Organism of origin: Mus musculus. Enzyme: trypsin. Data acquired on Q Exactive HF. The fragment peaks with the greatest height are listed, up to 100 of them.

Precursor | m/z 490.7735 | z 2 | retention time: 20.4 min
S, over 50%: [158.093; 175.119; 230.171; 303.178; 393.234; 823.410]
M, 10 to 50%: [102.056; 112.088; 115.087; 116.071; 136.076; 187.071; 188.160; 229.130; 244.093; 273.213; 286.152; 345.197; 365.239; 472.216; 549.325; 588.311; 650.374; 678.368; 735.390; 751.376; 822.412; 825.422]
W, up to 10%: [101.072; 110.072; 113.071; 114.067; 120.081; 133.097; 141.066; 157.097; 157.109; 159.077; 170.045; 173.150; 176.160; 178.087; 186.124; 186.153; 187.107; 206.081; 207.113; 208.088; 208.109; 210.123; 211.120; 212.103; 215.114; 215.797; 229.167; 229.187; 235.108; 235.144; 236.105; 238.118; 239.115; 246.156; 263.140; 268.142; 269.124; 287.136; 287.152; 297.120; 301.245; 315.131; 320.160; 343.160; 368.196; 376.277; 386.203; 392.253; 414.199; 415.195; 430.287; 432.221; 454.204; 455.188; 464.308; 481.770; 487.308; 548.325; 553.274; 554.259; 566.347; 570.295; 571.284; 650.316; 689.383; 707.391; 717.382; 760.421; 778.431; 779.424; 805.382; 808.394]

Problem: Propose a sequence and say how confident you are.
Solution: {"[+229.1629]-YVGEGAR": 0.95}

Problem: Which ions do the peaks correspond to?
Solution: 230.17 intact tag | 175.12 y1 | 158.09 y1-17 | 303.18 y3 | 393.23 b1 | 549.33 b3 | 735.39 b5 | 678.37 b4 | 365.24 a1 | 588.31 y6 | 650.37 a4 | 286.15 y3-17 | 112.09 Imm-R-17 | 136.08 Imm-Y | 472.22 y5-17 | 102.06 Imm-E | 244.09 internal-GEG | 187.07 internal-GE | 229.13 y2-17 | 464.31 a2 | 315.13 internal-GEGA | 571.28 y6-17 | 157.11 y1-18 | 246.16 y2 | 157.10 internal-VG | 432.22 y4 | 415.20 y4-17 | 707.39 a5 | 159.08 internal-GE-28 | 717.38 b5-18 | 481.77 parent-18^2+ | 343.16 internal-VGEG | 570.30 y6-18

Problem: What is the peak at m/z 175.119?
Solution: The signal at m/z 175.119 corresponds to y1, namely the last residue (R), charge 1+.

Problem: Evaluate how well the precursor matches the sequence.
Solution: We calculate m/z 490.7718, so the error is +3.5 ppm.